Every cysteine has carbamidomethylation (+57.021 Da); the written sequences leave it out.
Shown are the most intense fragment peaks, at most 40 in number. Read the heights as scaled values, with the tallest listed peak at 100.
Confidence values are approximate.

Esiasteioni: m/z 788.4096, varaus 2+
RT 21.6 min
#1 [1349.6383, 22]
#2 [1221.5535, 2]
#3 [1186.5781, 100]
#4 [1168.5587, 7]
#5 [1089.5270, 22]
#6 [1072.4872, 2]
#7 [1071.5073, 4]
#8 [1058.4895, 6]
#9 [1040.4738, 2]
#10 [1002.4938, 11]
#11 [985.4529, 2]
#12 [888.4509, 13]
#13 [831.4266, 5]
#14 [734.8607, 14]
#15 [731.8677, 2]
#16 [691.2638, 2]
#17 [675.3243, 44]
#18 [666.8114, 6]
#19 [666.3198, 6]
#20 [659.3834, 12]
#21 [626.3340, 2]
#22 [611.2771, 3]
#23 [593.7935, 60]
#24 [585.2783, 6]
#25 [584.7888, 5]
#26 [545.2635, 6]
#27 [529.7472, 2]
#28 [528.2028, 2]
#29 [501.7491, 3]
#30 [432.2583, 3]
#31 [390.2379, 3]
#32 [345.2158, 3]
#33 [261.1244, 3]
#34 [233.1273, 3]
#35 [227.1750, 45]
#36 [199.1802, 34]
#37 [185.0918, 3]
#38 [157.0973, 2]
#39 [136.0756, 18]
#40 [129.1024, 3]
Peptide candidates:
  IIYPSNGGDNIREK - 99%
Modifications: none
Precursor error: -0.4 ppm
Protein match: NADP-dependent oxidoreductase domain-containing protein (SMACR_09251, A0A8S8ZJJ8)
Position in protein: 120-133
Residues the ladder does not order: G8-D9, N10-I11, R12-K14
Fragment ions:
129.1024,y1-H2O
136.0756,imm. Y
157.0973,internal PS-CO
185.0918,internal PS
199.1802,a2
227.1750,b2
233.1273,internal YP-CO
261.1244,internal YP
390.2379,b3
432.2583,y3
501.7491,y9++
528.2028,internal PSNGGD
545.2635,y10++
584.7888,y11-H2O++
585.2783,y11-NH3++
593.7935,y11++
659.3834,y5
666.3198,y12-H2O++
666.8114,y12-NH3++
675.3243,y12++
731.8677,y13++
831.4266,y7
888.4509,y8
1002.4938,y9
1071.5073,y10-H2O
1089.5270,y10
1168.5587,y11-H2O
1186.5781,y11
1349.6383,y12

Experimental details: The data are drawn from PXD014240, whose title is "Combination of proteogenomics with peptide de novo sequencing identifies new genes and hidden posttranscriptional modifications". organism=Sordaria macrospora. Recorded for this sample: strain: R19027 (wild type); genotype: wild type; genome: PRJNA391581; material: mycelium; time: 7 days; medium: BMM liquid medium; method: trypsin digestion, pH 8. Peptides were generated by digestion with trypsin.